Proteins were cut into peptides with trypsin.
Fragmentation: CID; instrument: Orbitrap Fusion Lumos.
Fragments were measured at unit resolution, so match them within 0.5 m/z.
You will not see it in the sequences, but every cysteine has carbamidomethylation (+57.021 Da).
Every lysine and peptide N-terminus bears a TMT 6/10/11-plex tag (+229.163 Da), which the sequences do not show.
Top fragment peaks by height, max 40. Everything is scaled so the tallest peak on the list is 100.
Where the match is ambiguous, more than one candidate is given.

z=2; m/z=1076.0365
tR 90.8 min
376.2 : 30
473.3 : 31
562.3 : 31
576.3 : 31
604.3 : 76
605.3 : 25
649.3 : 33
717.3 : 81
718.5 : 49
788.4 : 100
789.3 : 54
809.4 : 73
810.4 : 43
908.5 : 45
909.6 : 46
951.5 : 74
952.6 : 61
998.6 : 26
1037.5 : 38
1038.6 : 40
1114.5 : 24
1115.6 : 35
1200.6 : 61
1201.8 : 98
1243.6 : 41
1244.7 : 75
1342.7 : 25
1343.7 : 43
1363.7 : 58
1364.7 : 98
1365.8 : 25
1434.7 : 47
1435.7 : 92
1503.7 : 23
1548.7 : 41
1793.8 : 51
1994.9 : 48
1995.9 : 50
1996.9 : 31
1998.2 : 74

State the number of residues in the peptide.
Residues: 14.

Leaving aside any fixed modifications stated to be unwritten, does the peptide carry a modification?
No, there is none to report.

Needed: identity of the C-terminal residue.
Lysine, written K.

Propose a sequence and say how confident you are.
EGGMLAYYEVCSWK, 0.99

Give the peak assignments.
376.2 = y1, 473.3 = b3, 562.3 = y2, 576.3 = a4, 604.3 = b4, 605.3 = b4+i, 649.3 = y3, 717.3 = b5, 718.5 = b5+i, 788.4 = b6, 789.3 = b6+i, 809.4 = y4, 810.4 = y4+i, 908.5 = y5, 951.5 = b7, 1037.5 = y6, 1114.5 = b8, 1200.6 = y7, 1243.6 = b9, 1342.7 = b10, 1363.7 = y8, 1434.7 = y9

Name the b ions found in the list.
b3, b4, b5, b6, b7, b8, b9 and b10.

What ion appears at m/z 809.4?
The signal at m/z 809.4 corresponds to y4, namely the last 4 residues (CSWK), charge 1+.

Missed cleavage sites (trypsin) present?
No, none.